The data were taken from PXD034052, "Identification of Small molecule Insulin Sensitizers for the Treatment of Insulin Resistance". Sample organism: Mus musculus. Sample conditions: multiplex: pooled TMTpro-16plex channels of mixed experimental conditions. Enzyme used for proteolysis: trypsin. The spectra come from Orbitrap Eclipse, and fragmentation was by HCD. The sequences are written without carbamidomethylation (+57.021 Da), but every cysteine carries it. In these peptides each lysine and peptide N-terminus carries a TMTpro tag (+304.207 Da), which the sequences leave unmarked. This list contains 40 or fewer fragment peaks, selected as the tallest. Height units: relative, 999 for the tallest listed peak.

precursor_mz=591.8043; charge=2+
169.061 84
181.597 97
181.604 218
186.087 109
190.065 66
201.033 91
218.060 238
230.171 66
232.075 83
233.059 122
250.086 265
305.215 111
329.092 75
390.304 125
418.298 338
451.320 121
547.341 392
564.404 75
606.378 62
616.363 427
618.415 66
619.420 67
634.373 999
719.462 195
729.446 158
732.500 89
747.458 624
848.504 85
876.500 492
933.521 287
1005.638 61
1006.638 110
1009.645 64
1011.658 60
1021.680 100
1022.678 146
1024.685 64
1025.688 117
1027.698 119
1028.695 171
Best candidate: LESLEGCA
Confidence: high, 99%
PTMs: only the fixed ones
Molecular formula: C43[13C]7H84N10[15N]2O18S
Theoretical neutral mass: 1181.5923 Da
Matched intensity: 68%
Bond coverage: 6 of 7
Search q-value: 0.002
From protein: Serine/threonine-protein phosphatase 4 regulatory subunit 1 (Ppp4r1, Q8K2V1)
Residues the ladder does not order: C7-A8
What each peak is:
* 634.373 = b3
* 747.458 = b4
* 876.500 = b5
* 616.363 = b3-H2O
* 547.341 = b2
* 418.298 = b1
* 933.521 = b6
* 250.086 = y2
* 218.060 = GC internal
* 719.462 = a4
* 729.446 = b4-H2O
* 390.304 = a1
* 305.215 = tag ion
* 848.504 = a5
* 232.075 = y2-H2O
* 190.065 = GC-CO internal
* 606.378 = a3